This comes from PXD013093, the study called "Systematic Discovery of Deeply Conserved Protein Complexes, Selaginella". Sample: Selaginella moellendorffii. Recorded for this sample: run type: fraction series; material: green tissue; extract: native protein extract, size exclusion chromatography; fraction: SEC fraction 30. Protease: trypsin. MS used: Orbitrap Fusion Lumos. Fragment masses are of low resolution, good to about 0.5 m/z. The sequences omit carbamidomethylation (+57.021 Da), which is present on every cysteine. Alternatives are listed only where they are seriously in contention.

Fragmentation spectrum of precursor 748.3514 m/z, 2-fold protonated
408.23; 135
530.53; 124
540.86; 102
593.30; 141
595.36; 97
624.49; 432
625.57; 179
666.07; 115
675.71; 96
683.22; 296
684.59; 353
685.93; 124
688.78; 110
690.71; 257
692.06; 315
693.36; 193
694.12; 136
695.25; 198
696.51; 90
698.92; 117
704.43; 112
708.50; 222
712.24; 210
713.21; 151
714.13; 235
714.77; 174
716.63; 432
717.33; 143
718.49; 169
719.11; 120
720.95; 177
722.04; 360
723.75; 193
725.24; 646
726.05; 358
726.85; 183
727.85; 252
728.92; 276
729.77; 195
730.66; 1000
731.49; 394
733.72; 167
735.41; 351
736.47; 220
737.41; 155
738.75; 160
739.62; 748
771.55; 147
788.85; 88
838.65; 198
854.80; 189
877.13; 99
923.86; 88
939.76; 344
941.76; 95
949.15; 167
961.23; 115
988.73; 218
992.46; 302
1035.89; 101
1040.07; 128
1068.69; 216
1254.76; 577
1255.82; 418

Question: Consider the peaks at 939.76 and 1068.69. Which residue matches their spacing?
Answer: Here the gap is 128.93, a match for glutamate (E) with its residue mass of 129.04.

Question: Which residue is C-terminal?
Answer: Lysine, i.e. K.

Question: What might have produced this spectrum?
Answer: LQGEETLTSENM[Oxidation]K (prob. 99%)

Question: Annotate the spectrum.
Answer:
408.23  y3
624.49  y5
725.24  y6
838.65  y7
939.76  y8
1068.69  y9
1254.76  y11
692.06  y12²⁺
771.55  b7
708.50  y6-NH3
739.62  p-H2O²⁺
625.57  y5 iso1
726.05  y6 iso1
1255.82  y11 iso1

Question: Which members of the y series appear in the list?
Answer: y3, y5, y6, y7, y8, y9, y11 and y12.

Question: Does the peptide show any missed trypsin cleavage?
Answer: Zero.

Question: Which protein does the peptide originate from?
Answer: signal-recognition-particle GTPase (SELMODRAFT_81276, D8QZ73), residues 22 to 34.

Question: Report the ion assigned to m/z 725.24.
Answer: Identity of m/z 725.24: y6 - the last 6 residues (TSENMK), charge 1+.